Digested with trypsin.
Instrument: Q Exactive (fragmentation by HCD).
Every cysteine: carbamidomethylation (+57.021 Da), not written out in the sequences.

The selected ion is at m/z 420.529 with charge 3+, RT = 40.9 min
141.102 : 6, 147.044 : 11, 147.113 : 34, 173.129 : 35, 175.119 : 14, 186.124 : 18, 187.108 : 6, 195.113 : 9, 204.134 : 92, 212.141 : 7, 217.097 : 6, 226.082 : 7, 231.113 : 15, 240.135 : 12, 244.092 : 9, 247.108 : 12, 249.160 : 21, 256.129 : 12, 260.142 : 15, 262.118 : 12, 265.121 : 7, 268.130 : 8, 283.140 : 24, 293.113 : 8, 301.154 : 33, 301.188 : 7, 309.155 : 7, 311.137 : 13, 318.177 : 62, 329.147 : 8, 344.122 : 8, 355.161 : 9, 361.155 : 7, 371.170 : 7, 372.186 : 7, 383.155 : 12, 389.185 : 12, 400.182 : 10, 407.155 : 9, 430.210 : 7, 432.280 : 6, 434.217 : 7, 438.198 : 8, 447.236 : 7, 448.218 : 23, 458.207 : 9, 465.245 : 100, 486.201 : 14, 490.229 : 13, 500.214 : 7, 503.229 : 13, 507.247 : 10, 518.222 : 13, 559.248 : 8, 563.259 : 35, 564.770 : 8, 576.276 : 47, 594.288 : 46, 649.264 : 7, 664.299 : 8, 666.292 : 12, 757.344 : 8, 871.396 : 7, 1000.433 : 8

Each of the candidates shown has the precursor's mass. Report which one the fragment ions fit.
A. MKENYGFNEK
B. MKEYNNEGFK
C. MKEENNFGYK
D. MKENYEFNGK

Result: D, MKENYEFNGK.

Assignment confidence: almost certain
Peak identities:
| m/z | ion |
|---|---|
| 465.245 | y4 |
| 204.134 | y2 |
| 318.177 | y3 |
| 576.276 | y5-H2O |
| 594.288 | y5 |
| 147.113 | y1 |
| 301.154 | y3-NH3 |
| 448.218 | y4-NH3 |
| 186.124 | y2-H2O |
| 260.142 | b2 |
| 486.201 | b4-NH3 |
| 503.229 | b4 |
| 262.118 | internal FN |
| 389.185 | b3 |
| 666.292 | b5 |
| 244.092 | internal EN |
| 407.155 | internal ENY |
| 564.770 | y9^2+ |
| 293.113 | internal YE |
| 757.344 | y6 |
| 1000.433 | y8 |
| 649.264 | b5-NH3 |
| 447.236 | y4-H2O |
| 871.396 | y7 |
| 226.082 | internal EN-H2O |
| 372.186 | internal KEN |
| 187.108 | y2-NH3 |